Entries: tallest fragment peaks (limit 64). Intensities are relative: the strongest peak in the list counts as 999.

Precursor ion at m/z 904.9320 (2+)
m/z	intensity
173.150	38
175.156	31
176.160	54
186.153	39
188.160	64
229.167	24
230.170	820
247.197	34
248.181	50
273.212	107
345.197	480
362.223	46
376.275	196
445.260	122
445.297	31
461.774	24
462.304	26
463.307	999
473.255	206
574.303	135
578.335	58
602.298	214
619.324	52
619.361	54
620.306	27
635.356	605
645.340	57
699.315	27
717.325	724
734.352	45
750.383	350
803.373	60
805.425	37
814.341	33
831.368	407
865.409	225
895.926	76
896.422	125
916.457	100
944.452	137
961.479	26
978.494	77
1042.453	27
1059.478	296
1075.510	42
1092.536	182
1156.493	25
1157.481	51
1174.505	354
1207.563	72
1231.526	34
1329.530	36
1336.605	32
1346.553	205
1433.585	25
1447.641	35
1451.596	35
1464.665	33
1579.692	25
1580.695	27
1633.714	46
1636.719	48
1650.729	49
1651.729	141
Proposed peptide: [TMT6plex]-DQEDNIDDGDSK[TMT6plex] - 99%
Calculated mass: 1807.8478 Da
Precursor error: +0.9 ppm
Matched intensity: 86%
Species: Drosophila melanogaster
Measured neutral mass: 1807.849 Da
Residues whose order the peaks leave open: none
Peak assignments: 376.275 y1 +K[TMT6plex] | 463.307 y2 +S | 578.335 y3 +D | 635.356 y4 +G | 750.383 y5 +D | 865.409 y6 +D | 978.494 y7 +I | 1092.536 y8 +N | 1207.563 y9 +D | 1336.605 y10 +E | 1464.665 y11 +Q | 345.197 b1 +[TMT6plex]-D | 473.255 b2 +Q | 602.298 b3 +E | 717.325 b4 +D | 831.368 b5 +N | 944.452 b6 +I | 1059.478 b7 +D | 1174.505 b8 +D | 1231.526 b9 +G | 1346.553 b10 +D | 1433.585 b11 +S | 445.297 y2-H2O | 1075.510 y8-NH3 | 1447.641 y11-NH3 | 699.315 b4-H2O | 814.341 b5-NH3 | 1042.453 b7-NH3 | 1156.493 b8-H2O | 1157.481 b8-NH3 | 1329.530 b10-NH3 | 445.260 a2 | 574.303 a3 | 803.373 a5 | 916.457 a6 | 895.926 p-H2O++ | 896.422 p-NH3++ | 230.170 intact tag

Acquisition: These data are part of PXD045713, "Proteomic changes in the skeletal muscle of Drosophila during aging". The sample was sourced from Drosophila melanogaster. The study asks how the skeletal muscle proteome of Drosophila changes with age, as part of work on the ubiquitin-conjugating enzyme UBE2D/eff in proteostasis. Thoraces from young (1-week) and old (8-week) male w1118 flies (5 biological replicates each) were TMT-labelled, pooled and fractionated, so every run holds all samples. Sample details: run type: fraction series; strain: w1118; material: thorax (skeletal muscle), male; mixed conditions: age 1 week and 8 weeks; fraction: 8. The peptides come from proteins digested with trypsin. Instrument used: Orbitrap Fusion. Fragmentation used: HCD.